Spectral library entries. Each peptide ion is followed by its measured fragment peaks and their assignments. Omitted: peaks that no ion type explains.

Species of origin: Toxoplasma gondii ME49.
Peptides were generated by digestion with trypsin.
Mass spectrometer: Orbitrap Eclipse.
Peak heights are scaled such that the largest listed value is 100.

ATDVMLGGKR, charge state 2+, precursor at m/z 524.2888
84.080	52	K-NH3 immonium
86.096	16	L/I immonium
104.053	9	M immonium
145.097	19	a2
155.081	12	b2-H2O
173.092	15	b2
175.119	34	y1
270.108	20	b3-H2O
288.120	39	b3
359.194	17	a4
380.729	8	y7++
387.186	10	b4
417.257	45	y4
438.244	12	y8++
488.767	9	y9++
530.342	56	y5
661.383	100	y6
760.451	25	y7
875.478	53	y8
Confidence in the match: 90%

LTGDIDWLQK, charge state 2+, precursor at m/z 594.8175
86.096	70	L/I immonium
129.102	12	y1-H2O
130.086	11	y1-NH3
147.113	17	y1
159.091	9	W immonium
187.144	100	a2
197.128	12	b2-H2O
215.139	52	b2
257.161	15	y2-H2O
258.145	19	y2-NH3
274.105	18	int. TGD
275.171	27	y2
286.141	11	int. GDI
387.188	8	b4
388.255	24	y3
574.335	27	y4
689.361	31	y5
974.494	45	y8
1058.524	9	y9-NH3
1075.539	12	y9
Confidence in the match: 99%

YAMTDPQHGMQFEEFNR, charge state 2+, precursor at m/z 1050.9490
110.071	19	H immonium
136.075	8	Y immonium
175.119	18	y1
207.112	20	a2
226.118	12	int. PQ
235.108	42	b2
272.135	11	y2-NH3
348.120	14	int. MTD
647.790	27	y10++
760.341	33	y12++
841.383	17	y6
969.451	28	y7
1157.504	100	y9
1294.570	61	y10
1519.677	79	y12
Confidence in the match: 99%